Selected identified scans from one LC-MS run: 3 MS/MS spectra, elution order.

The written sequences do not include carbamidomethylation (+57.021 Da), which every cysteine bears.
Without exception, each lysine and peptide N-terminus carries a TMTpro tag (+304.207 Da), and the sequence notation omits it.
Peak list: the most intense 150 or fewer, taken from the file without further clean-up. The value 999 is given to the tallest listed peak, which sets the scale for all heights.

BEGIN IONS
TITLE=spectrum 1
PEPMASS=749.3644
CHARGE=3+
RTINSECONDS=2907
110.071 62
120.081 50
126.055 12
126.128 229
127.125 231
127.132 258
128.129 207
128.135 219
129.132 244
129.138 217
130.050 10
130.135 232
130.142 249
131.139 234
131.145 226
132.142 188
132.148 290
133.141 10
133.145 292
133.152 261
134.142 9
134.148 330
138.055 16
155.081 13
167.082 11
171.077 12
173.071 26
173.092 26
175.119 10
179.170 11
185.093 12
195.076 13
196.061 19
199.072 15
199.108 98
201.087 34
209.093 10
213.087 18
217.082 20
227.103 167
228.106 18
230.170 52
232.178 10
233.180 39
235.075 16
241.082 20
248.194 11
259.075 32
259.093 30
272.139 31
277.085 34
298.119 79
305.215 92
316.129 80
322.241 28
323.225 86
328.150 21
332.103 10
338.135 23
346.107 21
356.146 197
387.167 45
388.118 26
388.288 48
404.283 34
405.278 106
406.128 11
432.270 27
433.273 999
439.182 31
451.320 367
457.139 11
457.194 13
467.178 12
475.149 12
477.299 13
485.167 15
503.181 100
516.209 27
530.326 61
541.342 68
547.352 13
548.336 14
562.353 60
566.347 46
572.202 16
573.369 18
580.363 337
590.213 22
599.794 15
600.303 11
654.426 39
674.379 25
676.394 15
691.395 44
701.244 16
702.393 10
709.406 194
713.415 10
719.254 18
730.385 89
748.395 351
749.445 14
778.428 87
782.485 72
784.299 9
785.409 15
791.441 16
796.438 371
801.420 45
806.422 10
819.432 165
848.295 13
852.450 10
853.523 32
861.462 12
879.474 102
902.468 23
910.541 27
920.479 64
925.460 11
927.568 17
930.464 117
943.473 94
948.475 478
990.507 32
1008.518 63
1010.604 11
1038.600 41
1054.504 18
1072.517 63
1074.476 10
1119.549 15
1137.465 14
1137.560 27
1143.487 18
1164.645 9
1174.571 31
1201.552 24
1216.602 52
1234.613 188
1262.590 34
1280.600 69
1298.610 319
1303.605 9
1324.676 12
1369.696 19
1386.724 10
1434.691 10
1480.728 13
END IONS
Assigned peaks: 451.320 y_1 | 580.363 y_2 | 709.406 y_3 | 796.438 y_4 | 943.473 y_5 | 1072.517 y_6 | 1201.552 y_7 | 1298.610 y_8 | 433.273 b_1 | 530.326 b_2 | 819.432 b_4 | 948.475 b_5 | 1174.571 b_7 | 1303.605 b_8 | 562.353 y_2-18 | 691.395 y_3-18 | 778.428 y_4-18 | 879.474 y_5-64 | 925.460 y_5-18 | 1008.518 y_6-64 | 1054.504 y_6-18 | 1137.560 y_7-64 | 1234.613 y_8-64 | 1280.600 y_8-18 | 1434.691 y_10-64 | 730.385 b_3-18 | 801.420 b_4-18 | 930.464 b_5-18 | 405.278 a_1 | 791.441 a_4 | 920.479 a_5 | 173.092 internal AE-28 | 199.072 internal SE-18 | 199.108 internal EP-28 | 201.087 internal AE | 209.093 internal EP-18 | 217.082 internal SE | 227.103 internal EP | 235.075 internal M[+15.9949]S | 241.082 internal EE-18 | 259.075 internal EM[+15.9949]-18 | 259.093 internal EE | 277.085 internal EM[+15.9949] | 316.129 internal PW[+31.9898] | 338.135 internal EPE-18 | 356.146 internal EPE | 387.167 internal PW[+31.9898]A | 388.118 internal EEM[+15.9949]-18 | 406.128 internal EEM[+15.9949] | 503.181 internal PEEM[+15.9949] | 516.209 internal PW[+31.9898]AE | 590.213 internal PEEM[+15.9949]S | 719.254 internal PEEM[+15.9949]SE | 305.215 whole tag | 126.128 reporter | 127.125 reporter | 127.132 reporter | 128.129 reporter | 128.135 reporter | 129.132 reporter | 129.138 reporter | 130.135 reporter | 130.142 reporter | 131.139 reporter | 131.145 reporter | 132.142 reporter | 132.148 reporter | 133.141 reporter | 133.145 reporter | 133.152 reporter | 134.142 reporter | 134.148 reporter | 228.106 internal EP+i
Candidates:
1. QPW[+31.9898]AEPEEM[+15.9949]SEEK | probable
Modifications: dioxidation on W3 and oxidation on M9; Residues the ladder does not order: W3-A4

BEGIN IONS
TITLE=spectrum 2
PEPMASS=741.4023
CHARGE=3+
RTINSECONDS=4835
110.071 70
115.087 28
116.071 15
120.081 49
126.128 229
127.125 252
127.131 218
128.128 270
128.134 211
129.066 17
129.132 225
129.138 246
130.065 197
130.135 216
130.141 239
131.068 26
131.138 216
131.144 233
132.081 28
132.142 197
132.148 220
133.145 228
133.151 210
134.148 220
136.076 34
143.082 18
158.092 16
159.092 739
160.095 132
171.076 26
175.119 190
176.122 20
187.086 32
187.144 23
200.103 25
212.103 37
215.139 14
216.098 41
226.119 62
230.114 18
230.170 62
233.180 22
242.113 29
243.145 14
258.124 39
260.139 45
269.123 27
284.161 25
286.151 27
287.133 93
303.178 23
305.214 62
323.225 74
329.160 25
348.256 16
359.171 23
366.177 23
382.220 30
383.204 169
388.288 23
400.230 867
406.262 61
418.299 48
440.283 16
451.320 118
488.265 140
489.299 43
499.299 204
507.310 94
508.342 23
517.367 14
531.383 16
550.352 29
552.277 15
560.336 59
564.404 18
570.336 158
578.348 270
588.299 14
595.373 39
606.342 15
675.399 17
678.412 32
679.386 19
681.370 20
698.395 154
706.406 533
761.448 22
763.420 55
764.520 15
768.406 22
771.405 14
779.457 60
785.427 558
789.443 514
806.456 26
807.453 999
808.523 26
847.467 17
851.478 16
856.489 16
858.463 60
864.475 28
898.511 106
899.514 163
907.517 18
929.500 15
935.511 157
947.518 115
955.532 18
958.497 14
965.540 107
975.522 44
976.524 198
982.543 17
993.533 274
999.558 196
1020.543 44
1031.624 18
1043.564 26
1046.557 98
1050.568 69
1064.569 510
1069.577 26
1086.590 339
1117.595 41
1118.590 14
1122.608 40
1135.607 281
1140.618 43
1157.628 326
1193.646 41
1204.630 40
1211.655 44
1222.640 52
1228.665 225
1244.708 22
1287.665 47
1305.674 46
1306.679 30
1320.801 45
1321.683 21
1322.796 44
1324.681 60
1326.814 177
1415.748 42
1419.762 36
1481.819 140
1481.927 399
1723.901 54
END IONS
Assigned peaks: 175.119 y_1 | 303.178 y_2 | 400.230 y_3 | 499.299 y_4 | 570.336 y_5 | 698.395 y_6 | 785.427 y_7 | 898.511 y_8 | 999.558 y_9 | 1086.590 y_10 | 1157.628 y_11 | 1228.665 y_12 | 406.262 b_1 | 507.310 b_2 | 578.348 b_3 | 706.406 b_4 | 807.453 b_5 | 993.533 b_6 | 1064.569 b_7 | 1135.607 b_8 | 1222.640 b_9 | 158.092 y_1-17 | 286.151 y_2-17 | 382.220 y_3-18 | 383.204 y_3-17 | 681.370 y_6-17 | 768.406 y_7-17 | 489.299 b_2-18 | 560.336 b_3-18 | 789.443 b_5-18 | 975.522 b_6-18 | 1046.557 b_7-18 | 1117.595 b_8-18 | 1204.630 b_9-18 | 1305.674 b_10-18 | 550.352 a_3 | 678.412 a_4 | 779.457 a_5 | 965.540 a_6 | 115.087 internal AA-28 | 143.082 internal AA | 187.144 internal TL-28 | 200.103 internal AQ | 212.103 internal QT-18 | 215.139 internal TL | 216.098 internal SQ | 226.119 internal PQ | 230.114 internal QT | 258.124 internal WA | 269.123 internal SQA-18 | 287.133 internal SQA | 329.160 internal WAA | 359.171 internal TWA | 159.092 W immonium | 305.214 whole tag | 126.128 reporter | 127.125 reporter | 127.131 reporter | 128.128 reporter | 128.134 reporter | 129.132 reporter | 129.138 reporter | 130.135 reporter | 130.141 reporter | 131.138 reporter | 131.144 reporter | 132.142 reporter | 132.148 reporter | 133.145 reporter | 133.151 reporter | 134.148 reporter | 160.095 W immonium+i | 176.122 y_1+i | 899.514 y_8+i | 976.524 b_6-18+i | 1118.590 b_8-18+i | 1306.679 b_10-18+i
Candidates:
1. TTAQTWAASTLSQAVPQR selected as M+1 | confident
Modifications: only the fixed ones; Residues the ladder does not order: none

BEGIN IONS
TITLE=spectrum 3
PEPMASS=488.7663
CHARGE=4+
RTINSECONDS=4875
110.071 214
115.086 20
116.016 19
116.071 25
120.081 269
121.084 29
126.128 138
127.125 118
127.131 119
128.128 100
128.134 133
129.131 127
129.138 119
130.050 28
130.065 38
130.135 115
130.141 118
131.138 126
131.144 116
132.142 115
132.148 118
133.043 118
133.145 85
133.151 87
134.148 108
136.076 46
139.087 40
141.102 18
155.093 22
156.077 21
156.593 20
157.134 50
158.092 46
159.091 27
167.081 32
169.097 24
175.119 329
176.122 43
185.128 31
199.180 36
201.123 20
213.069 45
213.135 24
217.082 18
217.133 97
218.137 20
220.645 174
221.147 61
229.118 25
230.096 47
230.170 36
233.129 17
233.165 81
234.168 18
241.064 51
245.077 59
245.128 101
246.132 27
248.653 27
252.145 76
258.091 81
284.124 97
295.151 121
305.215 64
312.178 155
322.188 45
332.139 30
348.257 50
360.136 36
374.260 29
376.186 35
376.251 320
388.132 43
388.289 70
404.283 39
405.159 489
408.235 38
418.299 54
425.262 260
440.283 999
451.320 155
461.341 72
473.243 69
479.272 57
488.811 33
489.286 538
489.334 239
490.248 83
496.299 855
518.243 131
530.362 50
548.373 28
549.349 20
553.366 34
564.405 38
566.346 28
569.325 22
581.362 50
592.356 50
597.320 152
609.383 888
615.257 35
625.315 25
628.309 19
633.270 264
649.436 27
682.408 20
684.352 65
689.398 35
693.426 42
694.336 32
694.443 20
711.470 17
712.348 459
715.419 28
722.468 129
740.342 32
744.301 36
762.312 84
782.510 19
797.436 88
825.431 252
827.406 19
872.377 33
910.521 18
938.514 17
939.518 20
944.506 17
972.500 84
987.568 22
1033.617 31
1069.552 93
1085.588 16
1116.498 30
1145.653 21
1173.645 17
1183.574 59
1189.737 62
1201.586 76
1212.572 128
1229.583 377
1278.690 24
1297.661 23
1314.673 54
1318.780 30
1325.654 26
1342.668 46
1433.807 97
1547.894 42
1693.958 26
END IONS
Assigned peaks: 175.119 y_1 | 312.178 y_2 | 156.593 y_2^2 | 425.262 y_3 | 213.135 y_3^2 | 496.299 y_4 | 248.653 y_4^2 | 609.383 y_5 | 722.468 y_6 | 1229.583 b_7 | 1342.668 b_8 | 158.092 y_1-17 | 295.151 y_2-17 | 408.235 y_3-17 | 479.272 y_4-17 | 592.356 y_5-17 | 1201.586 a_7 | 1314.673 a_8 | 322.188 internal ALH | 376.186 internal FID | 110.071 H immonium | 120.081 F immonium | 133.043 C(cam) immonium | 136.076 Y immonium | 305.215 whole tag | 126.128 reporter | 127.125 reporter | 127.131 reporter | 128.128 reporter | 128.134 reporter | 129.131 reporter | 129.138 reporter | 130.135 reporter | 130.141 reporter | 131.138 reporter | 131.144 reporter | 132.142 reporter | 132.148 reporter | 133.145 reporter | 133.151 reporter | 134.148 reporter | 121.084 F immonium+i | 176.122 y_1+i
Candidates:
1. CPFIDEYILALHR selected as M+1 | confident
Modifications: only the fixed ones; Residues the ladder does not order: C1-Y7

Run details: Sample source (organism): Rattus norvegicus. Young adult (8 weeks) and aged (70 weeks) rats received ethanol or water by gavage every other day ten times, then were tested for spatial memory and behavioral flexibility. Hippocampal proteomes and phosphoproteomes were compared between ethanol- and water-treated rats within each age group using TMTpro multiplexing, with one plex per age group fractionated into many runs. Experimental condition: material: hippocampus; time: young adult (8 weeks old at start); tmt mix: ethanol gavage and water gavage rats; fraction: 9. The peptides result from digestion with trypsin. Spectrometer: Q Exactive HF.